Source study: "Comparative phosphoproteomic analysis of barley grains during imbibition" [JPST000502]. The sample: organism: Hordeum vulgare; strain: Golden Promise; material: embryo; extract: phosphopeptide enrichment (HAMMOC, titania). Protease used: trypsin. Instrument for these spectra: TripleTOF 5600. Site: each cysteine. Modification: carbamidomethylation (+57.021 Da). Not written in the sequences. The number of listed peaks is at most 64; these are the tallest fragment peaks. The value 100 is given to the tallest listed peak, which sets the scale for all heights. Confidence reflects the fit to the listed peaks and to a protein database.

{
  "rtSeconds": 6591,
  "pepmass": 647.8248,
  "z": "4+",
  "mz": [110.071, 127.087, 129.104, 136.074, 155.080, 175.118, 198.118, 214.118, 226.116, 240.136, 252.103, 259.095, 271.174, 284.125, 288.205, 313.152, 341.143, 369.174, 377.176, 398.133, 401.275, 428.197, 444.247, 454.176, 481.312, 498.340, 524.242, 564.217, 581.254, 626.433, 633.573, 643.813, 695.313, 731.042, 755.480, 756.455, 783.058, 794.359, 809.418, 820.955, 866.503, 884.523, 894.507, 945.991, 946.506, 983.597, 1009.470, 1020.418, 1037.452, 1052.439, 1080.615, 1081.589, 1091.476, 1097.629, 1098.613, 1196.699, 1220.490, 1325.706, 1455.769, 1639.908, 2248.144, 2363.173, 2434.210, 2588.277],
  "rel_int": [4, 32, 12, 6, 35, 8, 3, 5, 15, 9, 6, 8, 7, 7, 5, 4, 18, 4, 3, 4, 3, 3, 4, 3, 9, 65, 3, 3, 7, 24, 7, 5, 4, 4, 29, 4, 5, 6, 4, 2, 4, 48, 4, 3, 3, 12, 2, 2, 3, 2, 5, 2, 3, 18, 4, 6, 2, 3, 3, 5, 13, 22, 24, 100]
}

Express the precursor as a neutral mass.
2587.270 Da, i.e. (m/z − 1.00728) × 4.

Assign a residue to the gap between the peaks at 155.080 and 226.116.
The spacing of 71.036 matches alanine (A), whose residue mass is 71.037.

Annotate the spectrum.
{"y1 +R": 175.12, "y2 +L": 288.21, "y4 +PL": 498.34, "y5 +K": 626.43, "y6 +E": 755.48, "y7 +E": 884.52, "y8 +V": 983.60, "y9 +N": 1097.63, "y10 +V": 1196.70, "y14": 1639.91, "y17^2 +GGH": 945.99, "y20^3 +GNE": 731.04, "y21 +G": 2248.14, "y22 +D": 2363.17, "y23 +A": 2434.21, "b2 +GP": 155.08, "b3 +A": 226.12, "b4 +D": 341.14, "y2-NH3": 271.17, "y4-NH3": 481.31, "y7-H2O": 866.50, "y9-NH3": 1080.62, "b21-NH3^2": 1037.45, "a2": 127.09, "a4": 313.15, "precursor": 2588.28, "VN internal": 214.12, "PAD internal": 284.13, "immonium H": 110.07}

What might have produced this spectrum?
{"GPADGGNEGGHGKEEVNVEEKPLLR": 0.99}

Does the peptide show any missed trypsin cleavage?
Yes: after K13 (1 in all).

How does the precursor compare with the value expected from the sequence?
The calculated m/z equals 647.8229; accordingly, the error equals +2.9 ppm.

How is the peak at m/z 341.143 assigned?
Assignment for m/z 341.143: b4, i.e. the first 4 residues (GPAD), charge 1+.